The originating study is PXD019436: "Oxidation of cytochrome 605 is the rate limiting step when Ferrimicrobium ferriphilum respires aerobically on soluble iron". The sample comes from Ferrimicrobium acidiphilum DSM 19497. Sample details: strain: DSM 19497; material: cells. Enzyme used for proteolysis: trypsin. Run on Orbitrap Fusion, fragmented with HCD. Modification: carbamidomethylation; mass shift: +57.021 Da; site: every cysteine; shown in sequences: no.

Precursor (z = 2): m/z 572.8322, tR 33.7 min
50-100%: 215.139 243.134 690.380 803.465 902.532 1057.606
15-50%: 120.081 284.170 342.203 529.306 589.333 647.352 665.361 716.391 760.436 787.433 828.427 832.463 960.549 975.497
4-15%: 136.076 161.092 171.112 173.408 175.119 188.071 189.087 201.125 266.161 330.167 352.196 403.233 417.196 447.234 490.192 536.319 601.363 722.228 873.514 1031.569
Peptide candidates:
1. LEVITSVLDR (99%)
Mods: none | Molecular formula: C50H89N13O17 | Bonds covered: 7 of 9 | From protein: Histone deacetylase-like amidohydrolase (hdaH, A0A0D8FTK1) | Residues: 27-36 | Organism: Ferrimicrobium acidiphilum | Observed mass: 1143.650 Da | Stretches of unproven order: S6-V7, L8-D9
Annotated peaks:
int. TS-CO: 161.092
y1: 175.119
int. TS: 189.087
a2: 215.139
b2: 243.134
b3: 342.203
y3: 403.233
y5: 589.333
y6: 690.380
y7: 803.465
y8: 902.532
y9: 1031.569
Probably mixed in: IQSTLDPSLISLYHK (3+), giving y2 284.170, y3 447.234, y5 647.352, y6 760.436, y8 960.549, y9 1057.606